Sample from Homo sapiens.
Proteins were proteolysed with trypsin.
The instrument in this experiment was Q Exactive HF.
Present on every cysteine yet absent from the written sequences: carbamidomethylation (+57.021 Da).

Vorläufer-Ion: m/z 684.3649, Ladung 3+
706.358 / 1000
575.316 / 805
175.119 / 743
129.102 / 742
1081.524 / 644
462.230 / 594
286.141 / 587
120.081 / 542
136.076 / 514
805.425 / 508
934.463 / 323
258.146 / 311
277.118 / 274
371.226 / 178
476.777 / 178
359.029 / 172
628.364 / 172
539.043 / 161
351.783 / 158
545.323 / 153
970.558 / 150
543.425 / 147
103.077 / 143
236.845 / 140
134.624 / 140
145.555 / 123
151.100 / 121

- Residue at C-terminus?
  The residue is arginine (R).

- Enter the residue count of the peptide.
  It contains 18 residues.

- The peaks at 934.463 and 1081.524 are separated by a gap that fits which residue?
  Between the peaks lies a gap of 147.061, matching phenylalanine (F), for which the residue mass is 147.068.

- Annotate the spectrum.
  175.119  y1 +R
462.230  y4 +ATD
575.316  y5 +L
706.358  y6 +M
805.425  y7 +V
934.463  y8 +E
1081.524  y9 +F
286.141  b3 +N[+0.9840]GI
628.364  b6 +IKT
970.558  b9 +DKV
476.777  b9-H2O++
258.146  a3
277.118  FE internal
120.081  imm(F)

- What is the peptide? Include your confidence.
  {"N[+0.9840]GIIKTDKVFEVMLATDR": 0.95}

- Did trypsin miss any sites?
  Yes, 2: after K5 and K8.

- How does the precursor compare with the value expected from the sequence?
  Taking 684.3662 as the calculated m/z, the error equals -2.0 ppm.

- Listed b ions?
  b3, b6 and b9.